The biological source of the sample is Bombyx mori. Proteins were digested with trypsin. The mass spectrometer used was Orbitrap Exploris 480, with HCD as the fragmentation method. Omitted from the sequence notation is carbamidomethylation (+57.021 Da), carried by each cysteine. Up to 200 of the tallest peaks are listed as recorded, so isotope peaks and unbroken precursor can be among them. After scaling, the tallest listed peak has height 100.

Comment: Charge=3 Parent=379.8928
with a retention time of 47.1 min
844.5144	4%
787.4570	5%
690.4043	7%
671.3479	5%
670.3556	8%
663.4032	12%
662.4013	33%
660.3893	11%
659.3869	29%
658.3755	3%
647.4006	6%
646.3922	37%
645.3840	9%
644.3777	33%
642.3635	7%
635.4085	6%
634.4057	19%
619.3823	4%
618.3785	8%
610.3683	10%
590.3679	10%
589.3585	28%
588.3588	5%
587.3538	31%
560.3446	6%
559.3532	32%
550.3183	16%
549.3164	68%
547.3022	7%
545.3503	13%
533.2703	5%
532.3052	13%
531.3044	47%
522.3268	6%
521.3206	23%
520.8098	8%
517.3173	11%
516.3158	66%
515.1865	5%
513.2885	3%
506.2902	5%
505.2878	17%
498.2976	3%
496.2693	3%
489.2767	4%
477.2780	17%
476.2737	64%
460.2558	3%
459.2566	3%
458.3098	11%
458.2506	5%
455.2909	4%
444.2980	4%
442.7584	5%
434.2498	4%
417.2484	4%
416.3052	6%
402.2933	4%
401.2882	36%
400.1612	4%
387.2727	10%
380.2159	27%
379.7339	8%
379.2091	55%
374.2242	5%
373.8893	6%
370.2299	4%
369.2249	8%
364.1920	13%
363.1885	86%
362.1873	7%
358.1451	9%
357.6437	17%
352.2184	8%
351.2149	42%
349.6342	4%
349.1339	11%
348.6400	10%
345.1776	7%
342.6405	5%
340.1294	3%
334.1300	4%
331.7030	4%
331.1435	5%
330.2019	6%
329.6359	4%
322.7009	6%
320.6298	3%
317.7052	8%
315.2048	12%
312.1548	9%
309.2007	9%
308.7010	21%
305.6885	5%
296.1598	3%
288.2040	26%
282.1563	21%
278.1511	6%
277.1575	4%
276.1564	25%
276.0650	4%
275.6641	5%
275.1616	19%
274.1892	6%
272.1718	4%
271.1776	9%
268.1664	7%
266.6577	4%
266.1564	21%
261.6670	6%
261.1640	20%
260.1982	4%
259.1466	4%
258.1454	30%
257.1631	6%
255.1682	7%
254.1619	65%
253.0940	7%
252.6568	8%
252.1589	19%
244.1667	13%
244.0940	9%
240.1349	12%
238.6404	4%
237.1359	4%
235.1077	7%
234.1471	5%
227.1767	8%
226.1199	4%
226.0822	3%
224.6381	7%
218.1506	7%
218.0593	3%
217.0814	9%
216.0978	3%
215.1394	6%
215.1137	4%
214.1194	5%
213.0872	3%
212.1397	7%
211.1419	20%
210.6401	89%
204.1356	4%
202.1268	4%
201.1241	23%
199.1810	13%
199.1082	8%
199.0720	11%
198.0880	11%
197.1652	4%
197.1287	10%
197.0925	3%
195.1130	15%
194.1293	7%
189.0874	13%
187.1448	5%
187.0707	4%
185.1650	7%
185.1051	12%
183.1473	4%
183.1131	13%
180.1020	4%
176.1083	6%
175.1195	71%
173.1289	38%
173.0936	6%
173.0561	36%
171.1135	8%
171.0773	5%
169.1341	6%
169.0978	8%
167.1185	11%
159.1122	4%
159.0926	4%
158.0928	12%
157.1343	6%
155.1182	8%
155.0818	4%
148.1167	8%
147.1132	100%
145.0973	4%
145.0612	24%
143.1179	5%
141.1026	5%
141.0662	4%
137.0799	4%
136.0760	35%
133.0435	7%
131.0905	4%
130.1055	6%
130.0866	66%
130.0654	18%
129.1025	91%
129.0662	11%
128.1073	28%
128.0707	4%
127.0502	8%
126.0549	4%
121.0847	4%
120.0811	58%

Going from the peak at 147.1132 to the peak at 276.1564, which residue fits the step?
A gap of 129.0432 fits glutamate (E), residue mass 129.0426.

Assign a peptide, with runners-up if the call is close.
PRPPTLLSEK (firm)

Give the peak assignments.
129.1025 -> y1-H2O | 130.0866 -> y1-NH3 | 130.1055 -> y1-H2O 13C | 131.0905 -> y1-NH3 13C | 147.1132 -> y1 | 148.1167 -> y1 13C | 173.0936 -> y3-H2O++ | 176.1083 -> b3++ | 224.6381 -> b4++ | 237.1359 -> b2-NH3 | 238.6404 -> y4++ | 254.1619 -> b2 | 255.1682 -> b2 13C | 258.1454 -> y2-H2O | 259.1466 -> y2-H2O 13C | 266.1564 -> b5-H2O++ | 266.6577 -> b5-H2O++ 13C | 275.1616 -> b5++ | 275.6641 -> b5++ 13C | 276.1564 -> y2 | 277.1575 -> y2 13C | 278.1511 -> int(PPT-H2O) | 296.1598 -> int(PPT) | 322.7009 -> b6-H2O++ | 331.7030 -> b6++ | 345.1776 -> y3-H2O | 351.2149 -> b3 | 352.2184 -> b3 13C | 363.1885 -> y3 | 364.1920 -> y3 13C | 373.8893 -> parent-H2O+++ | 374.2242 -> parent-H2O+++ 13C | 434.2498 -> y8-NH3++ | 442.7584 -> y8++ | 476.2737 -> y4 | 477.2780 -> y4 13C | 520.8098 -> y9++ | 521.3206 -> a5 | 522.3268 -> int(PPTLL) | 531.3044 -> b5-H2O | 532.3052 -> b5-H2O 13C | 549.3164 -> b5 | 550.3183 -> b5 13C | 589.3585 -> y5 | 634.4057 -> a6 | 635.4085 -> a6 13C | 662.4013 -> b6 | 663.4032 -> b6 13C | 690.4043 -> y6 | 787.4570 -> y7 | 844.5144 -> b8-H2O

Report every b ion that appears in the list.
b2, b3, b4, b5 and b6.

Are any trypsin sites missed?
None present.

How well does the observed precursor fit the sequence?
Theoretical m/z 379.8924; mass error +1.1 ppm.